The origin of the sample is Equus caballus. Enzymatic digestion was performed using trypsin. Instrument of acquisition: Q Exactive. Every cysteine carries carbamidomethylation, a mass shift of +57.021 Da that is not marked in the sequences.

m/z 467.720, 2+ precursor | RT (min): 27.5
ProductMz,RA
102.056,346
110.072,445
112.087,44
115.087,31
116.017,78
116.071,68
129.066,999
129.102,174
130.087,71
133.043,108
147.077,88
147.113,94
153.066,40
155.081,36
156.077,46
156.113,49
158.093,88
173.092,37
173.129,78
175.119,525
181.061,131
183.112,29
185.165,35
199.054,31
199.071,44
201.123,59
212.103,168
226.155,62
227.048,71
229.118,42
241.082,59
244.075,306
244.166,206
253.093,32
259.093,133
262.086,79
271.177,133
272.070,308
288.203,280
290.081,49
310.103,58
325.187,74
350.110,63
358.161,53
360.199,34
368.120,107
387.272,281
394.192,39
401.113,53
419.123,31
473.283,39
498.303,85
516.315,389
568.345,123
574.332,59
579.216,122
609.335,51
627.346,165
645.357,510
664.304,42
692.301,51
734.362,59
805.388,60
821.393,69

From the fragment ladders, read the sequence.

With a charge of 2+, the precursor at m/z 467.720 amounts to 933.425 Da as a neutral molecule.

y-ion ladder, read starting at the C-terminus, from H2O plus a proton (19.018):
y1 175.119: +156.101 = R
y2 288.203: +113.084 = L/I
y3 387.272: +99.069 = V
y4 516.315: +129.043 = E
y5 645.357: +129.042 = E
y6 805.388: +160.031 = C(+57.02)
Between the last y ion and the whole peptide (MH+): 129.04 = E

Beginning at a proton (1.007), read the b ions from the N-terminus:
b2 290.081: +289.074 = a gap consistent with C(+57.02) + E
b3 419.123: +129.042 = E

This spectrum was matched to ECEEVIR, which has a computed mass of 933.423 Da. The ladders do not distinguish L from I.

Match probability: 99%
Peak labels: 175.12 is y1; 645.36 is y5; 516.32 is y4; 102.06 is a1; 272.07 is b2-H2O; 387.27 is y3; 288.20 is y2; 627.35 is y5-H2O; 259.09 is internal-EE; 271.18 is y2-NH3; 133.04 is immonium C(cam); 158.09 is y1-NH3; 498.30 is y4-H2O; 262.09 is a2; 805.39 is y6; 241.08 is internal-EE-H2O; 201.12 is internal-EV-CO; 358.16 is internal-EEV; 401.11 is b3-H2O; 290.08 is b2; 112.09 is immonium R-NH3; 229.12 is internal-EV; 394.19 is y6-H2O^2; 419.12 is b3
Further peaks fit a co-eluting peptide: DDHPNLPK (2+), giving 147.11 is y1; 244.17 is y2; 368.12 is b3; 568.35 is y5; 579.22 is b5; 692.30 is b6